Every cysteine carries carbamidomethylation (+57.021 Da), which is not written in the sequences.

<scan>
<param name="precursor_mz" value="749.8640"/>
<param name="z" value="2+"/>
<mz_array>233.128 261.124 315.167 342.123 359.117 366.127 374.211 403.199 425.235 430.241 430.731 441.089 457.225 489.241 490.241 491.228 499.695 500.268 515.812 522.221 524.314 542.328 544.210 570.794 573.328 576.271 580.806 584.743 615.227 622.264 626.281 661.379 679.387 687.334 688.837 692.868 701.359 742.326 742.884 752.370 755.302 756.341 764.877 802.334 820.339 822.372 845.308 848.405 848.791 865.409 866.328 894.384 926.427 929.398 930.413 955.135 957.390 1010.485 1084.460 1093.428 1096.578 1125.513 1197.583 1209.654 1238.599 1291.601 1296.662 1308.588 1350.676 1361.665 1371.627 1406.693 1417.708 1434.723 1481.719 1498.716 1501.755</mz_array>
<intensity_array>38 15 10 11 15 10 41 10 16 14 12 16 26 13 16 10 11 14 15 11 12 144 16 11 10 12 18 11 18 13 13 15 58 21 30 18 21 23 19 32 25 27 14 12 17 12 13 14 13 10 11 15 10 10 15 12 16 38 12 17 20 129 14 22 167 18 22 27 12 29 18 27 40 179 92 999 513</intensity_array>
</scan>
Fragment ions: y5 (542.328), y6 (679.387), y9 (1010.485), y10 (1125.513), y11 (1238.599), b2 (261.124), b3 (374.211), b4 (489.241), b5 (576.271), b7 (820.339), b8 (957.390), b7-CH4SO (756.341), b7-H2O (802.334), a2 (233.128), a8 (929.398), parent (1498.716)
Best match: M(+15.99)LLDSEDHPGQLK
Confidence: 99%
Other candidates: none
Modifications: oxidation on M1
Precursor mass error: +0.1 ppm
Bond coverage: 6 of 12
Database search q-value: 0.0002

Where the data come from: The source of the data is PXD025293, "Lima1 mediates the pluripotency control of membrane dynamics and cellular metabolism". Sample organism: Mus musculus. Proximity-biotinylated lysates (1 mg) digested with LysC/trypsin; biotinylated peptides enriched with anti-biotin antibody beads; C18 Stage tips; nanoElute C18 90 min gradient; timsTOF Pro positive mode PASEF. Sample details: treatment: proximity-dependent biotinylation of Lima1 interactors; extract: anti-biotin antibody enrichment of biotinylated peptides. The proteins were cleaved with trypsin. Measured on timsTOF Pro. Peaks come from MaxQuant's processed lists, in which most multiply charged fragments are given as 1+.